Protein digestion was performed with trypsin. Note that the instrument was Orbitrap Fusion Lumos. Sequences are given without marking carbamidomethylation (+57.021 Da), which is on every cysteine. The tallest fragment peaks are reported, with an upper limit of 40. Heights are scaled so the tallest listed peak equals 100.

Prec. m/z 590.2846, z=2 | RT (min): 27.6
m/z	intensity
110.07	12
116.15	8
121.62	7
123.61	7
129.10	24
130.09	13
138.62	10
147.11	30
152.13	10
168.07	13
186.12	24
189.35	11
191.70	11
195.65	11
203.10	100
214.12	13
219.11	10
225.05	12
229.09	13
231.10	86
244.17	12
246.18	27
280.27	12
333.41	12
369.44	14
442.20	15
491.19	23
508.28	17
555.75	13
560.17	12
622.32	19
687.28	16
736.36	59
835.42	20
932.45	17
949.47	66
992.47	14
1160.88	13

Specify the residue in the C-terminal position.
Lysine, K.

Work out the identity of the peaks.
203.10 [a2], 231.10 [b2], 949.47 [y8], 736.36 [y6], 147.11 [y1], 246.18 [y2], 129.10 [y1-H2O], 186.12 [internal NV-CO], 491.19 [internal NNFD], 835.42 [y7], 622.32 [y5], 508.28 [y4], 932.45 [y8-NH3], 442.20 [internal NVNN], 130.09 [y1-NH3], 229.09 [internal NN], 214.12 [internal NV]

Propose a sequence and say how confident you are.
TENVNNFDVK
Match probability: 99%